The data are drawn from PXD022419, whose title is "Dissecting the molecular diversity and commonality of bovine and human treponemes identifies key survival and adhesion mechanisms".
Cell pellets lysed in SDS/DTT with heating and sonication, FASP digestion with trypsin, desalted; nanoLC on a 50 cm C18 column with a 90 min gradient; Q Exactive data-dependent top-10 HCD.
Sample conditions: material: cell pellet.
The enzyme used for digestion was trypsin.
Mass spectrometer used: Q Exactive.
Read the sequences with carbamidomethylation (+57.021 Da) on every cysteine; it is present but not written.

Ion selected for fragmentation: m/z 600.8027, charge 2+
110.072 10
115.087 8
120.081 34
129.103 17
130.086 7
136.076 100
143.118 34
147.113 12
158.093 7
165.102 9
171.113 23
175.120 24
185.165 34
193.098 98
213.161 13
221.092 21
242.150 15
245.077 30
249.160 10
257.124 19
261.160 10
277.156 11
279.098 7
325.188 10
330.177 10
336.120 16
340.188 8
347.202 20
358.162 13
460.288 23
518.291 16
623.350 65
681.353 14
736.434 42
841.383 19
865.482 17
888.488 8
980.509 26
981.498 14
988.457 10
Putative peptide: GYDELYIATR
Chance of being right: 0.90
Alternative assignments: none in contention
Elemental formula: C54H81N13O18 | Theoretical neutral mass: 1199.5823 Da | Error: +7.2 ppm | Share of listed intensity explained: 61% | Observed mass: 1199.591 Da | Residues the ladder does not order: G1-Y2, A8-T9
Fragment assignments: Y immonium at 136.076 | a2+ at 193.098 | y5+ at 623.350 | y6+ at 736.434 | internal-DE at 245.077 | y8+ at 980.509 | y1+ at 175.120 | y4+ at 460.288 | b2+ at 221.092 | y3+ at 347.202 | y7+ at 865.482 | b3+ at 336.120 | internal-DEL at 358.162 | internal-LY at 277.156 | internal-LY-CO at 249.160 | y3-NH3+ at 330.177 | y1-NH3+ at 158.093 | internal-YD at 279.098
Probably mixed in: VLFCYGGGSIK (2+), giving y1+ at 147.113 | b2+ at 213.161 | y6+ at 518.291 | y7+ at 681.353 | y8+ at 841.383 | y9+ at 988.457